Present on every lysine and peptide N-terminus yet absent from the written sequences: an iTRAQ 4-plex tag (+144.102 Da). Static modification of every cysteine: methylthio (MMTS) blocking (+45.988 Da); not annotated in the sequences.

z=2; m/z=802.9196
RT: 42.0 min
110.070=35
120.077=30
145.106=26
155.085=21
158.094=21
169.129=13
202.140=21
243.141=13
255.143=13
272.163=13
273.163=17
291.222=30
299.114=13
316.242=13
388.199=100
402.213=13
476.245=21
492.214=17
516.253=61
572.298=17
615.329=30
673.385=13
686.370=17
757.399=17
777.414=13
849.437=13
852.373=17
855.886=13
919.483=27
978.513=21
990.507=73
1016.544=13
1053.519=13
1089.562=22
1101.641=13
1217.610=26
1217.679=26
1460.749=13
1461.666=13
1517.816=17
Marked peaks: y(7) (777.41), y(9) +AA (919.48), y(10) +A (990.51), b(2) +GA (273.16), b(3) +D (388.20), b(4) +Q (516.25), b(5) +V (615.33), b(6) +A (686.37), b(7) +A (757.40), y(1)-NH3 (158.09), y(2)-NH3 (255.14)
Assignment: GADQVAAAMGIFGPR
Conf.: secure, 99%
Modifications: only the fixed ones
Theoretical neutral mass: 1603.8262 Da
Precursor error: -1.0 ppm
Share of listed intensity explained: 42%
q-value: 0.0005
Protein: Sedoheptulose-1,7-bisphosphatase, chloroplastic (COLO4_25669, A0A1R3I0N1)
Protein positions: 207-221
Observed mass: 1603.825 Da
Residues the ladder does not order: G1-A2, M9-R15

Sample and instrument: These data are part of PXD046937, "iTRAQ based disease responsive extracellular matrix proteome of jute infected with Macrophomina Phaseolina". The sample derives from Corchorus olitorius. Conditions of this sample: run type: fraction series; material: seedling extracellular matrix; extract: CaCl2-extracted cell wall proteins; itraq mix: uninfected control (114), Macrophomina phaseolina infected 24 h (115), 48 h (116), 96 h (117); fraction: SCX fraction 3. Peptides were produced with trypsin as the protease. Recorded on TripleTOF 6600.